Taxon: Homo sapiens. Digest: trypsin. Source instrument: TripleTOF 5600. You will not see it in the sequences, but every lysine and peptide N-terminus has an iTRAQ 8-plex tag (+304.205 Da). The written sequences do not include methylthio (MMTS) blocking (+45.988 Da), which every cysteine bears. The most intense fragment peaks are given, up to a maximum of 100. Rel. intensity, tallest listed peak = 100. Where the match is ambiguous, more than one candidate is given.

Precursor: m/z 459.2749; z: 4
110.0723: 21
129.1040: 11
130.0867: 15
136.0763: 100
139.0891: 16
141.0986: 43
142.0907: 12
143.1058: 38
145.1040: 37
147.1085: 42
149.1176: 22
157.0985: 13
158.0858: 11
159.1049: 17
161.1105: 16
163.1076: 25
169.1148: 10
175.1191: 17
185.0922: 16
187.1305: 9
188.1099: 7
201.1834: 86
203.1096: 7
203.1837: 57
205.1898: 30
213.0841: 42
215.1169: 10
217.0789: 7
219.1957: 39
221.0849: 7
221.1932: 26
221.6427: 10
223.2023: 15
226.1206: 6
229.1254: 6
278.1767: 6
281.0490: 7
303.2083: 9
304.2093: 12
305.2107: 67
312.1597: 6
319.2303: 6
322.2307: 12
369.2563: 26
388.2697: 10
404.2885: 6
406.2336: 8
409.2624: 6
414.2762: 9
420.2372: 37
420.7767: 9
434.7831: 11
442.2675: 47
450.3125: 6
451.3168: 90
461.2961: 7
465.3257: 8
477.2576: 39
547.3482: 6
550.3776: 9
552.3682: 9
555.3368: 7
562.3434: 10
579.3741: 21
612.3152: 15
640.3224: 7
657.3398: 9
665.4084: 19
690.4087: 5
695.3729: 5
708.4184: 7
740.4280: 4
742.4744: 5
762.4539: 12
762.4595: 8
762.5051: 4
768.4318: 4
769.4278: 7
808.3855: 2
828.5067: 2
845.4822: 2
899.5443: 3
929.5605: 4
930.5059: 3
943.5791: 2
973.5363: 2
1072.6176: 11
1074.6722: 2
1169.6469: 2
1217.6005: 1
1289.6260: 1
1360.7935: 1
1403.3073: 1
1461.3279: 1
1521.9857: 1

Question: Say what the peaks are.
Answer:
ion	m/z
imm(Y)	136.08
tag ion	305.21
b1	420.24
y1	451.32
b2	477.26
y2	550.38
b3	640.32
y3	665.41
y4	762.46
b4	1072.62

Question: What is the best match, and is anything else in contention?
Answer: DGYKPDVK - 99%